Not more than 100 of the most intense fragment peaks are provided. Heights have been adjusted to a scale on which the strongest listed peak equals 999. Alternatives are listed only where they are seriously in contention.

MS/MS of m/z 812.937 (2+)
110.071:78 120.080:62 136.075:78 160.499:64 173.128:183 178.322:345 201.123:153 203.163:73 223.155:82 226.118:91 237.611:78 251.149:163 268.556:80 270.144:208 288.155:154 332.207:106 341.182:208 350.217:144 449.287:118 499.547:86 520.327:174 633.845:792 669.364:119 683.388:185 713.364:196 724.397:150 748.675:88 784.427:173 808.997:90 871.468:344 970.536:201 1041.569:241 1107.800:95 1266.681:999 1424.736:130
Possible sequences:
1. SISAPQAVFLTTAYR, probability 0.99
Mods: none; Chemical formula: C74H117N19O22; Explained intensity: 61%; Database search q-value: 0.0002; Species: Rhodotorula toruloides; Order not fixed by the main ion series: S1-I2, P5-Q6, L10-R15
Fragment assignments: immonium F at 120.08; immonium Y at 136.08; a2 at 173.13; b2 at 201.12; int. PQ at 226.12; b3-H2O at 270.14; b3 at 288.16; b4-H2O at 341.18; y11^2+ at 633.85; y12^2+ at 669.36; y6 at 724.40; y7 at 871.47; y8 at 970.54; y9 at 1041.57; y11 at 1266.68

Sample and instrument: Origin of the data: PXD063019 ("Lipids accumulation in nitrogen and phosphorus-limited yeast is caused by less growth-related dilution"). The study's record names Yarrowia lipolytica and Rhodotorula toruloides. The sample: strain: IFO0880; material: cells; method: label-free data-dependent acquisition, Orbitrap Fusion Lumos. Protease for the digest: trypsin. Spectra were acquired by HCD fragmentation.